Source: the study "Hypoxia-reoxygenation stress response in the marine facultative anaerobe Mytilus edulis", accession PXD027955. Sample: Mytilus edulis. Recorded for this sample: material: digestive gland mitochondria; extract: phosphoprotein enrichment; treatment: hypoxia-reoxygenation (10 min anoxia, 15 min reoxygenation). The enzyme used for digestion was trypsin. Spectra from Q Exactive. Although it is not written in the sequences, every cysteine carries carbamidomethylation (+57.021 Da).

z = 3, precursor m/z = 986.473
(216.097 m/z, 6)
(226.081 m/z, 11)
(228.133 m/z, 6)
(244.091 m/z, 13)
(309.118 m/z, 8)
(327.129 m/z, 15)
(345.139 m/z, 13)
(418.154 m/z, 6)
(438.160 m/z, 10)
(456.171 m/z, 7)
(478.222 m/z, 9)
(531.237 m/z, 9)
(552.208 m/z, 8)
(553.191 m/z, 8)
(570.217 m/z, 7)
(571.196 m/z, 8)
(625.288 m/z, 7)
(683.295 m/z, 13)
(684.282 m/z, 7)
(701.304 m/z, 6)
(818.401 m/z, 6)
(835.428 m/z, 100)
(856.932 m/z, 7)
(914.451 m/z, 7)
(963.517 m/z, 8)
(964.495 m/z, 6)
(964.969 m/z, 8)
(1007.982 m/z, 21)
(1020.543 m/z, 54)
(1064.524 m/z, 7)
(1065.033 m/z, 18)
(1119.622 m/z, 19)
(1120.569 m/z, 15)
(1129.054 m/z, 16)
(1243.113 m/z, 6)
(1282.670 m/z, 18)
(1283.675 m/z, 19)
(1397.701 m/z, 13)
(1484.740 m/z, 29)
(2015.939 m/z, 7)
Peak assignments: {"y7": 835.428, "y9": 1020.543, "y13": 1484.740, "y18^2": 1007.982, "y11 iso1": 1283.675, "y10": 1119.622, "y11": 1282.670, "y20^2": 1129.054, "b3-18": 327.129, "b6-18": 683.295, "b2": 244.091, "b3": 345.139, "y12": 1397.701, "b2-18": 226.081, "y4": 478.222, "y8": 963.517, "b5-17": 571.196, "y5": 625.288, "b6-17": 684.282, "b4-18": 456.171, "y19^2": 1064.524, "b5-18": 570.217, "a2": 216.097, "int. STDN": 418.154, "b6": 701.304, "y7-17": 818.401, "int. NI": 228.133}
Suggested sequence: ENTENIEISTDNLSDYVGKPLFTSDR
Confidence: confident
PTMs: none
Backbone bonds with an ion: 14 of 25
Precursor neutral mass: 2956.397 Da